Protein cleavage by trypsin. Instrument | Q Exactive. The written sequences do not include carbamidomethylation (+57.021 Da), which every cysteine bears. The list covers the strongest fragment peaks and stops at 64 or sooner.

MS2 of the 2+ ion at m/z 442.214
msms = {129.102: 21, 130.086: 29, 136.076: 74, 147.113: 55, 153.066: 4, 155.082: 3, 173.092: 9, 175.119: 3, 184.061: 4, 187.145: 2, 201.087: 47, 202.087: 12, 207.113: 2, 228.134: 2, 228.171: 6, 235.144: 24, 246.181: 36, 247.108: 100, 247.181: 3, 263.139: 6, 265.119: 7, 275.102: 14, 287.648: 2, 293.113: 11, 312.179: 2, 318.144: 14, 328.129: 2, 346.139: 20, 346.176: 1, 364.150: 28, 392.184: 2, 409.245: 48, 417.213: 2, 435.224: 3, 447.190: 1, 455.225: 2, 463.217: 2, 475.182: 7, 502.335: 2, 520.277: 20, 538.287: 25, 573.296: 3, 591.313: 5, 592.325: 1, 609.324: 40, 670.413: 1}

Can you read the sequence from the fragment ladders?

The precursor is at m/z 442.214, its charge is 2+, and its neutral mass is 882.413 Da.

With water plus a proton (19.018) as the starting point, the y ladder from the C-terminus reads:
y1 147.113: +128.095 = K
y2 246.181: +99.068 = V
y3 409.245: +163.064 = Y
y4 538.287: +129.042 = E
y5 609.324: +71.037 = A
From the final y ion to the whole peptide (MH+): 274.10 = a stretch that the mass alone does not identify

Series: b; read from: N-terminus; start: a proton (1.007):
b(n) 275.102: +274.095 = a stretch that the mass alone does not identify
b(n) 346.139: +71.037 = A
b(n) 475.182: +129.043 = E
MH+ minus water minus the last b ion: 390.23 = a stretch that the mass alone does not identify

From these steps alone: [gap 274.095]AEYVK.

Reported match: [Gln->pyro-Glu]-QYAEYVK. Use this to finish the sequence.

[Gln->pyro-Glu]-QY weighs 274.095, for the gap of 274.095.
The whole peptide comes to 882.412 Da, against 882.413 measured.

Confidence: very strong
Fragment matches: 147.113 [y1+ +K], 246.181 [y2+ +V], 409.245 [y3+ +Y], 538.287 [y4+ +E], 609.324 [y5+ +A], 275.102 [b2+ +[Gln->pyro-Glu]-QY], 346.139 [b3+ +A], 475.182 [b4+ +E], 129.102 [y1-H2O+], 130.086 [y1-NH3+], 228.171 [y2-H2O+], 520.277 [y4-H2O+], 591.313 [y5-H2O+], 328.129 [b3-H2O+], 247.108 [a2+], 318.144 [a3+], 447.190 [a4+], 173.092 [int AE-CO], 201.087 [int AE], 235.144 [int YV-CO], 263.139 [int YV], 265.119 [int EY-CO], 293.113 [int EY], 364.150 [int YAE], 392.184 [int EYV], 463.217 [int AEYV], 136.076 [imm Y], 202.087 [int AE isotope], 247.181 [y2+ isotope], 592.325 [y5-H2O+ isotope]